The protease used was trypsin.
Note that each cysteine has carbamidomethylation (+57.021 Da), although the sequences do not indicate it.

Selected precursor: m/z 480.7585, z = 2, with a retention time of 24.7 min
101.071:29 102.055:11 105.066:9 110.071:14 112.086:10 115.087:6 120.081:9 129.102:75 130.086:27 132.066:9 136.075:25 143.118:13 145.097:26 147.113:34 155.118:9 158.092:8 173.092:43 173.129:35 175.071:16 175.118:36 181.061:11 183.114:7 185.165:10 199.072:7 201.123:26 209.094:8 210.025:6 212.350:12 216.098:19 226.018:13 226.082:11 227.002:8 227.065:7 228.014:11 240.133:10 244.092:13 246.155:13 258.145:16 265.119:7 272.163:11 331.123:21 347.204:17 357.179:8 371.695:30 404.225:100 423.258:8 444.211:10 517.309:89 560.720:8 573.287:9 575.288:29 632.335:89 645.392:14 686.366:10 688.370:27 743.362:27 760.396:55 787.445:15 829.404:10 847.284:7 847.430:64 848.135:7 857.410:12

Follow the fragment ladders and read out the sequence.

The 2+ precursor at m/z 480.7585 corresponds to a neutral mass of 959.502 Da.

Beginning at water plus a proton (19.018), read the y ions from the C-terminus:
y1 175.118: +156.100 = R
y2 246.155: +71.037 = A
y3 347.204: +101.049 = T
y4 404.225: +57.021 = G
y5 517.309: +113.084 = L/I
y6 632.335: +115.026 = D
y7 760.396: +128.061 = Q
y8 847.430: +87.034 = S
Taking the last y ion from MH+ leaves 113.08 = L/I

b ladder from the N-terminus, baseline proton = 1.007:
b2 201.123: +200.116 = maybe L/I + S, or T + V; order not shown
b4 444.211: +243.088 = maybe D + Q, or E + N, or G + W; order not shown

The matching sequence is LSQDIGTAR, which has a calculated mass of 959.504 Da. The masses do not tell L from I, so that choice is not read from the ladders.

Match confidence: very high
Ion assignments:
y4	404.23
y6	632.34
y5	517.31
y8	847.43
y7	760.40
internal TA	173.09
y1	175.12
a2	173.13
y7-18^2	371.70
imm(Q)	101.07
y7-17	743.36
b2	201.12
internal TA-28	145.10
internal SQD	331.12
internal SQ	216.10
y3	347.20
internal QD	244.09
y2	246.16
b4	444.21
imm(R-17)	112.09
y8-18	829.40
internal QDI	357.18
y1-17	158.09
b2-18	183.11